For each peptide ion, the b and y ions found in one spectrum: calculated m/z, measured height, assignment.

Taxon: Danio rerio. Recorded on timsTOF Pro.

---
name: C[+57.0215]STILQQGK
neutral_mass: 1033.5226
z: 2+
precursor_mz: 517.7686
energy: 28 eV
mzs: [573.336, 686.420, 787.467, 248.070, 460.251, 332.193, 462.202, 575.286, 874.499, 349.118, 703.344]
intensities: [100, 66, 50, 47, 40, 38, 29, 27, 25, 23, 10]
ion: ["y5", "y6", "y7", "b2", "y4", "y3", "b4", "b5", "y8", "b3", "b6"]

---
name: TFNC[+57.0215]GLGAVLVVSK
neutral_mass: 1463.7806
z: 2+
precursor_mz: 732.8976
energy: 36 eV
mzs: [772.493, 432.282, 333.213, 545.366, 644.434, 523.197, 885.577, 942.598, 234.145, 249.123, 715.471, 1216.672, 363.166, 580.218, 750.324, 920.429, 821.361, 693.302, 1102.629, 1033.514, 1132.582]
intensities: [100, 94, 87, 75, 47, 43, 41, 37, 27, 26, 26, 25, 23, 22, 22, 17, 14, 12, 12, 11, 5]
ion: ["y8", "y4", "y3", "y5", "y6", "b4", "y9", "y10", "y2", "b2", "y7", "y12", "b3", "b5", "b7", "b9", "b8", "b6", "y11", "b10", "b11"]

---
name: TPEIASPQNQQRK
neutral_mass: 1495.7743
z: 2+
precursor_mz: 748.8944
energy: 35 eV
mzs: [512.271, 441.234, 1056.554, 328.150, 898.485, 801.433, 1169.639, 431.272, 673.374, 559.331, 599.304, 985.517]
intensities: [100, 99, 85, 77, 70, 69, 60, 37, 36, 30, 12, 12]
ion: ["b5", "b4", "y9", "b3", "y7", "y6", "y10", "y3", "y5", "y4", "b6", "y8"]

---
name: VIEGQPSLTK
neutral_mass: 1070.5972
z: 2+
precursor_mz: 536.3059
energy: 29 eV
mzs: [545.329, 730.409, 859.452, 342.202, 972.536, 361.245, 248.160, 673.388, 711.367, 448.277, 399.224, 213.160]
intensities: [100, 74, 58, 41, 27, 26, 23, 23, 20, 16, 12, 11]
ion: ["y5", "y7", "y8", "b3", "y9", "y3", "y2", "y6", "b7", "y4", "b4", "b2"]